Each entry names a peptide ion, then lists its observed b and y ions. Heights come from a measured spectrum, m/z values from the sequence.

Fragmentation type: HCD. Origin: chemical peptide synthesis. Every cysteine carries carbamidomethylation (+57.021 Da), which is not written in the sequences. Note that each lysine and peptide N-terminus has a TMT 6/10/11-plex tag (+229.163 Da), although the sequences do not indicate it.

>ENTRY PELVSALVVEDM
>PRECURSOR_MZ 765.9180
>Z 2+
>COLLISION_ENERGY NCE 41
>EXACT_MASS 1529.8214
#Peak m/z	RelativeIntensity	label
150.058	23	y1
265.085	18	y2
456.266	26	b2
569.350	40	b3
668.418	34	b4
755.450	33	b5
826.487	100	b6
939.571	67	b7
1038.640	17	b8

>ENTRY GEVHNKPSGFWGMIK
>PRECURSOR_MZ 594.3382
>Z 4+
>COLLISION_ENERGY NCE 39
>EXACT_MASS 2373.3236
#Peak m/z	RelativeIntensity	label
245.184	2	y2++
287.192	2	b1
326.684	21	b4++
375.226	36	b6+++
376.276	100	y1
383.706	20	b5++
407.577	3	b7+++
416.234	27	b2
436.587	5	b8+++
455.594	12	b9+++
489.360	64	y2
504.617	10	b10+++
515.303	29	b3
562.335	42	b6++
566.644	2	b11+++
585.651	27	b12+++
610.861	1	b7++
620.400	16	y3
652.362	6	b4
654.377	2	b8++
677.422	46	y4
682.888	12	b9++
756.422	13	b10++
766.405	3	b5
804.970	2	y10++
849.462	2	b11++
861.992	1	y11++
863.501	7	y5
877.973	8	b12++
1251.676	2	y9

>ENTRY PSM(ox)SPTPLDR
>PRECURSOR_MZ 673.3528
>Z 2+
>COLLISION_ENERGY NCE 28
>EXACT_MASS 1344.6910
#Peak m/z	RelativeIntensity	label
175.119	100	y1
290.146	5	y2
327.223	1	b1
403.230	1	y3
414.255	13	b2
500.283	24	y4
561.290	5	b3
601.330	2	y5
648.322	10	b4
698.383	31	y6
785.415	19	y7
846.423	17	b6
932.451	3	y8
1019.483	3	y9
1056.560	2	b8
1171.587	13	b9

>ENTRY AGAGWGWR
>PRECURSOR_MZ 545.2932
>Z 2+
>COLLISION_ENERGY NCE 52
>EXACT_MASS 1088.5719
#Peak m/z	RelativeIntensity	label
175.119	100	y1
301.207	36	b1
358.229	53	b2
361.198	9	y2
418.220	10	y3
429.266	64	b3
486.287	75	b4
604.299	3	y4
661.320	3	y5
672.367	8	b5
729.388	5	b6
732.358	2	y6
789.379	3	y7

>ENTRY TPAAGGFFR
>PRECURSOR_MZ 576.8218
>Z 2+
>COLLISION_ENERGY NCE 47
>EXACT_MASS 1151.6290
#Peak m/z	RelativeIntensity	label
175.119	100	y1
322.187	15	y2
331.218	82	b1
469.256	5	y3
499.308	35	b3
526.277	5	y4
570.345	14	b4
583.299	14	y5
627.366	18	b5
654.336	16	y6
684.388	44	b6
725.373	16	y7
822.426	49	y8
831.456	5	b7

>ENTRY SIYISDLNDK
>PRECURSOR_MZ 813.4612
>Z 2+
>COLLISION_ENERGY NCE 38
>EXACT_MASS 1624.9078
#Peak m/z	RelativeIntensity	label
317.202	74	b1
376.276	100	y1
430.286	67	b2
491.303	14	y2
593.350	80	b3
605.346	22	y3
706.434	34	b4
718.430	44	y4
793.466	11	b5
833.457	12	y5
908.493	51	b6
920.489	38	y6
1021.577	10	b7
1033.573	20	y7
1135.620	4	b8
1196.636	18	y8
1250.647	16	b9
1309.720	7	y9

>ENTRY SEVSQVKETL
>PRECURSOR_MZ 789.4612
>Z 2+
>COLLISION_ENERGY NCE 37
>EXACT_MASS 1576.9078
#Peak m/z	RelativeIntensity	label
233.150	2	y2
317.202	39	b1
446.245	100	b2
517.308	22	y7++
545.313	50	b3
608.869	60	b7++
632.345	29	b4
673.390	86	b8++
719.450	52	y4
723.914	45	b9++
760.404	63	b5
818.518	25	y5
859.472	44	b6
946.577	11	y6
1033.609	38	y7
1132.677	18	y8
1261.720	12	y9

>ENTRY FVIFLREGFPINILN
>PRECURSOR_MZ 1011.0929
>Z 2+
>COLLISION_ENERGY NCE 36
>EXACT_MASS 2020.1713
#Peak m/z	RelativeIntensity	label
133.061	6	y1
246.145	7	y2
377.239	49	b1
476.307	35	b2
567.847	3	b7++
589.391	23	b3
596.358	4	b8++
669.892	17	b9++
683.409	2	y6
718.419	23	b10++
736.460	14	b4
774.961	22	b11++
831.982	100	b12++
849.544	9	b5
888.524	18	b13++
945.066	8	b14++
1191.709	2	b8
1338.777	4	b9
1432.795	3	y12
1545.879	2	y13

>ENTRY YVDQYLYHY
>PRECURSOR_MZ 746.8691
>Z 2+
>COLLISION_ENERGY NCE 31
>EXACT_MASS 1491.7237
#Peak m/z	RelativeIntensity	label
319.140	63	y2
393.234	8	b1
482.203	12	y3
492.302	7	b2
595.287	3	y4
607.329	33	b3
656.332	9	b8++
735.387	53	b4
758.351	1	y5
886.409	2	y6
898.451	92	b5
1001.436	1	y7
1011.535	100	b6
1100.505	2	y8
1174.598	63	b7

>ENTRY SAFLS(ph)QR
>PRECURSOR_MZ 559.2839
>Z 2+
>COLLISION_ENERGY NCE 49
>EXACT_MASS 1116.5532
#Peak m/z	RelativeIntensity	label
175.119	84	y1
303.178	12	y2
317.202	44	b1
388.239	100	b2
535.308	67	b3
648.392	4	b4

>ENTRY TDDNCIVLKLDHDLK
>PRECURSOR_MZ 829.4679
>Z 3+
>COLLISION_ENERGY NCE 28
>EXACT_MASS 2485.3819
#Peak m/z	RelativeIntensity	label
331.218	7	b1
371.226	2	y4++
376.276	31	y1
428.740	1	y5++
446.245	25	b2
489.360	78	y2
561.272	40	b3
604.387	20	y3
663.911	8	y7++
675.315	7	b4
720.453	13	y8++
741.446	72	y4
759.424	33	b9++
769.987	8	y9++
815.966	15	b10++
826.529	5	y10++
835.345	16	b5
856.473	22	y5
873.479	100	b11++
906.544	5	y11++
942.008	11	b12++
948.429	18	b6
963.566	22	y12++
969.557	21	y6
999.522	49	b13++
1021.079	14	y13++
1047.498	18	b7
1056.064	8	b14++
1078.593	6	y14++
1160.582	12	b8
1326.815	7	y7
1439.899	6	y8
1517.840	2	b9
1538.967	4	y9
1745.951	2	b11

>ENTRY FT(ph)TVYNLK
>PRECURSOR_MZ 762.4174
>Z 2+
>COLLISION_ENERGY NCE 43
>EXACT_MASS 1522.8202
#Peak m/z	RelativeIntensity	label
376.276	100	y1
377.239	71	b1
489.360	44	y2
558.253	2	b2
603.403	43	y3
758.369	1	b4
766.466	45	y4
865.534	12	y5
966.582	13	y6